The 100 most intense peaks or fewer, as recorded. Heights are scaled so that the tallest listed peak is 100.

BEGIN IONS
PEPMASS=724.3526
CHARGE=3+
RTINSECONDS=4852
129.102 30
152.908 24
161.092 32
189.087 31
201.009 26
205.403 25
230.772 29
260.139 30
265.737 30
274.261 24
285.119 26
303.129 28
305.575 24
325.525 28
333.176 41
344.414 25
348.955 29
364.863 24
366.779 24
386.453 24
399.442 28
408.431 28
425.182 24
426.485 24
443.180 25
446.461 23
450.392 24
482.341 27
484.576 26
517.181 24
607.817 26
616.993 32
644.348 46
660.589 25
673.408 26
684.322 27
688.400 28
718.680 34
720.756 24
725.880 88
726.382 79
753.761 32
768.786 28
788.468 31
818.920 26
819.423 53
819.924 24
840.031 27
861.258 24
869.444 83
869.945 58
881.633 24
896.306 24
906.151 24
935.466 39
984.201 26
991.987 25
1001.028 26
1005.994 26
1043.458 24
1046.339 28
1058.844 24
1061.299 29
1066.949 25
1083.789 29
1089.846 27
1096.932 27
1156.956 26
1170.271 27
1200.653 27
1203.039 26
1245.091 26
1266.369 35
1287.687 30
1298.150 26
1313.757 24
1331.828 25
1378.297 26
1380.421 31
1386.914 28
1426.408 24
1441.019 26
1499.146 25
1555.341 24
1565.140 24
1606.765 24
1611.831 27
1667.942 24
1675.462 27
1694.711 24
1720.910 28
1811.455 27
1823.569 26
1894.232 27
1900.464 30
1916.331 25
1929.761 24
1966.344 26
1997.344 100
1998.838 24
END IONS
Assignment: STNMTWYSGQEVVNLKGEK
ID confidence: 0.90
Mods: none; Molecular formula: C94H147N25O32S; Monoisotopic mass: 2170.0365 Da; Mass error: -0.2 ppm; Explained intensity: 18%; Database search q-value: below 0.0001; Measured neutral mass: 2170.036 Da
Assignments: [(333.176, "y3"), (688.400, "y6"), (1200.653, "y11"), (1287.687, "y12"), (644.348, "y12(2+)"), (818.920, "y14(2+)"), (869.444, "y15(2+)"), (991.987, "y17(2+)"), (189.087, "b2"), (303.129, "b3"), (129.102, "y1-18"), (285.119, "b3-18"), (161.092, "a2"), (718.680, "prec-17(3+)"), (869.945, "y15(2+)+i")]

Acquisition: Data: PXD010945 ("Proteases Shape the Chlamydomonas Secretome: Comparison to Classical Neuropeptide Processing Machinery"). Sample species: Chlamydomonas reinhardtii. Conditions of this sample: material: soluble secretome of mating gametes; extract: SDS-PAGE gel slice, tryptic digest. Proteolytic enzyme: trypsin. The experiment used Orbitrap Fusion as its mass spectrometer.